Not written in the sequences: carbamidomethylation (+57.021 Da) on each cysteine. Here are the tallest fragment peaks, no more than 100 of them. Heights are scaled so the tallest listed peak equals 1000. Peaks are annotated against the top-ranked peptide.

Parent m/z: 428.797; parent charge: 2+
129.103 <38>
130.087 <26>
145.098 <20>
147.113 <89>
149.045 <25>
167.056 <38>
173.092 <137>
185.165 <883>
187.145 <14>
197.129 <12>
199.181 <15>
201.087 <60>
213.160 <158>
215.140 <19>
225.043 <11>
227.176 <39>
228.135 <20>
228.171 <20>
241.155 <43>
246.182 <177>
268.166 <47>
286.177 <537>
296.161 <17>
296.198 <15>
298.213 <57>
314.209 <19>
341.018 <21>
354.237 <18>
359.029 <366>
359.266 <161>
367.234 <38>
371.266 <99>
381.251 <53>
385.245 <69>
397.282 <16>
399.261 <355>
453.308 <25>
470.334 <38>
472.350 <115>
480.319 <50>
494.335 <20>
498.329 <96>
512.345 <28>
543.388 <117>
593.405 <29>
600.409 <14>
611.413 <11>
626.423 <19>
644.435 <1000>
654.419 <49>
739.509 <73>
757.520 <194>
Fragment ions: 147.113 is y1 +K | 246.182 is y2 +V | 359.266 is y3 +L | 472.350 is y4 +L | 543.388 is y5 +A | 644.435 is y6 +T | 757.520 is y7 +I | 213.160 is b2 +VI | 314.209 is b3 +T | 385.245 is b4 +A | 498.329 is b5 +L | 611.413 is b6 +L | 129.103 is y1-H2O | 130.087 is y1-NH3 | 228.171 is y2-H2O | 626.423 is y6-H2O | 739.509 is y7-H2O | 296.198 is b3-H2O | 367.234 is b4-H2O | 480.319 is b5-H2O | 593.405 is b6-H2O | 185.165 is a2 | 470.334 is a5 | 145.098 is int(TA-CO) | 173.092 is int(TA) | 187.145 is int(IT-CO) | 197.129 is int(IT-H2O) | 199.181 is int(LL-CO) | 215.140 is int(IT) | 227.176 is int(LL) | 268.166 is int(ITA-H2O) | 286.177 is int(ITA) | 298.213 is int(ALL) | 397.282 is int(ALLV) | 399.261 is int(ITAL)
Candidate peptides:
1. VITALLVK [firm, 99%]
Formula: C41H77N9O10
Theoretical neutral mass: 855.5793 Da
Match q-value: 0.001
Protein: Leukotriene A-4 hydrolase isoform X1 (LOC113504874, A0A7E5WQX7)
Protein's organism: Trichoplusia ni
Observed mass: 855.579 Da

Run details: Species listed for the study: Spodoptera frugiperda and Trichoplusia ni. Conditions of this sample: strain: High Five; material: cells; extract: tryptic peptides, high pH reversed-phase prefractionated; method: MaxQuant Andromeda peak list, HCD FTMS. The digest was prepared with trypsin. Processing: isotope clusters collapsed and converted to charge 1; other peaks left as measured.